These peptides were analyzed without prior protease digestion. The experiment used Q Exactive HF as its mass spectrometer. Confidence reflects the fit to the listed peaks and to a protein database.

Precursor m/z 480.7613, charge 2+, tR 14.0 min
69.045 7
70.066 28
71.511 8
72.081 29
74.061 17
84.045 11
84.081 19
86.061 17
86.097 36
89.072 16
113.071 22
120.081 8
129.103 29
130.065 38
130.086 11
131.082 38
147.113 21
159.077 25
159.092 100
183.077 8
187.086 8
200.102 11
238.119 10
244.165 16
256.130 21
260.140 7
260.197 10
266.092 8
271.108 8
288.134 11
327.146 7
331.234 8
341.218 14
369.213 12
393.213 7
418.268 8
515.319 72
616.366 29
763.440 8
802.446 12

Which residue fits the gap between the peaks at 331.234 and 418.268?
Peak-to-peak difference 87.034; matches serine (S), residue mass 87.032.

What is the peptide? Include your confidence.
GTWTPSALK
Assignment confidence: very high

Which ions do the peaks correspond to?
159.092 = Imm-W | 515.319 = y5 | 131.082 = a2 | 86.097 = Imm-L/I | 129.103 = y1-H2O | 616.366 = y6 | 70.066 = Imm-P | 159.077 = b2 | 147.113 = y1 | 256.130 = internal-PSA | 84.081 = Imm-K-NH3 | 74.061 = Imm-T | 802.446 = y7 | 369.213 = internal-PSAL | 288.134 = internal-TW | 130.086 = y1-NH3 | 238.119 = internal-PSA-H2O | 260.197 = y2 | 418.268 = y4 | 331.234 = y3 | 260.140 = internal-TW-CO | 393.213 = y7-NH3^2 | 327.146 = b3-H2O

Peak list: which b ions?
b2.

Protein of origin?
Collagen alpha-2(VI) chain (COL6A2, P12110), residues 700 to 708.

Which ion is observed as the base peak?
The peak at m/z 159.092 is the ion Imm-W, which here means the immonium ion of tryptophan.

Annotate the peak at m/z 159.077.
The signal at m/z 159.077 corresponds to b2, namely the first 2 residues (GT), charge 1+.